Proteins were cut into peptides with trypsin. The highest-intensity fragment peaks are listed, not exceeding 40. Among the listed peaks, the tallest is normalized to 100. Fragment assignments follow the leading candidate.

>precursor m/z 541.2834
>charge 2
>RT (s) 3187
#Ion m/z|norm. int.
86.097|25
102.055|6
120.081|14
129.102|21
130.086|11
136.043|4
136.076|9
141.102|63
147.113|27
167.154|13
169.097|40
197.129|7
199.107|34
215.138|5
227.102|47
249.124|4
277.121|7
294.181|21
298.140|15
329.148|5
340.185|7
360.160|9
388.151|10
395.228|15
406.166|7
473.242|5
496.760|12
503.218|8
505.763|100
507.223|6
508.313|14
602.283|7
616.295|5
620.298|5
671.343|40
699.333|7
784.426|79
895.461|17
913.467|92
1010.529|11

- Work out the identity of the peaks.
  505.763 y8++
913.467 y7
784.426 y6
141.102 a2
227.102 PE internal
169.097 b2
671.343 y5
199.107 PE-CO internal
147.113 y1
86.097 imm. L/I
129.102 y1-H2O
294.181 y2
895.461 y7-H2O
298.140 b3
395.228 y3
508.313 y4
120.081 imm. F
496.760 y8-H2O++
130.086 y1-NH3
1010.529 y8
388.151 EIM[Dioxidation]-H2O internal
503.218 PEIM[Dioxidation] internal
340.185 PEI internal
406.166 EIM[Dioxidation] internal
277.121 IM[Dioxidation] internal
197.129 LT-H2O internal
102.055 imm. E
215.138 LT internal
249.124 TF internal

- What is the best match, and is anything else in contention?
  APEIM[Dioxidation]LTFK
Estimated confidence: 90%

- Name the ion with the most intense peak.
  m/z 505.763 represents y8++, namely the last 8 residues (PEIMLTFK), charge 2+.

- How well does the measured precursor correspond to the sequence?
  The mass error is -0.3 ppm, as the calculated m/z is 541.2835.